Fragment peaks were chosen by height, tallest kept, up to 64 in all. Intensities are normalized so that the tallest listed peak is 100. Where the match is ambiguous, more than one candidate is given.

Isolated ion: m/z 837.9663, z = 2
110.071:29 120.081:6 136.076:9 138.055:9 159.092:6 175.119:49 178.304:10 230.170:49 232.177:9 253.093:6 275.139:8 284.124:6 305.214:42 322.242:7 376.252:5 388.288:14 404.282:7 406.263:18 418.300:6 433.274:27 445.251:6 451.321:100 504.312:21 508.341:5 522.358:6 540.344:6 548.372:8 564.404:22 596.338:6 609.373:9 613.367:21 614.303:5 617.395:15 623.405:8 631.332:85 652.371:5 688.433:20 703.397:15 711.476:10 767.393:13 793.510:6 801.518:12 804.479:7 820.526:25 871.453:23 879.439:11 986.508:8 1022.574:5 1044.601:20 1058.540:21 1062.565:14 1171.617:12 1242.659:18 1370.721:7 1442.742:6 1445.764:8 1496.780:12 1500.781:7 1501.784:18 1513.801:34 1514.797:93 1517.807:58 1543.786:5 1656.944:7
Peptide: (tmtpro)-QALALQDWAAQR, 99%
Mods: a TMTpro tag on the N-terminus
Chemical formula: C68[13C]7H120N20[15N]2O21
Monoisotopic mass: 1673.9174 Da
Mass error: +0.4 ppm
Share of listed intensity explained: 31%
Bond coverage: 8 of 11
From protein: Serine/threonine-protein kinase 16 (Stk16, O88697)
Protein positions: 182-193
Organism: Mus musculus
Measured neutral mass: 1673.918 Da
Residues whose order the peaks leave open: Q6-D7, A9-Q11
Peaks accounted for: {"immonium W": 159.092, "y1+": 175.119, "cleaved tag": 305.214, "b1+": 433.274, "y4+": 445.251, "b2+": 504.312, "y5-NH3+": 614.303, "b3+": 617.395, "y5+": 631.332, "b4+": 688.433, "b5+": 801.518, "b7+": 1044.601, "y9+": 1058.540, "y10+": 1171.617, "y11+": 1242.659}

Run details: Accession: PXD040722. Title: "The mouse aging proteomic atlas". Source organism: Mus musculus. The sample: strain: C57BL/6J; genotype: wild type; mixed in run: ages 6, 15, 24 and 30 months. Protease: trypsin. Mass spectrometer used: Orbitrap Fusion Lumos.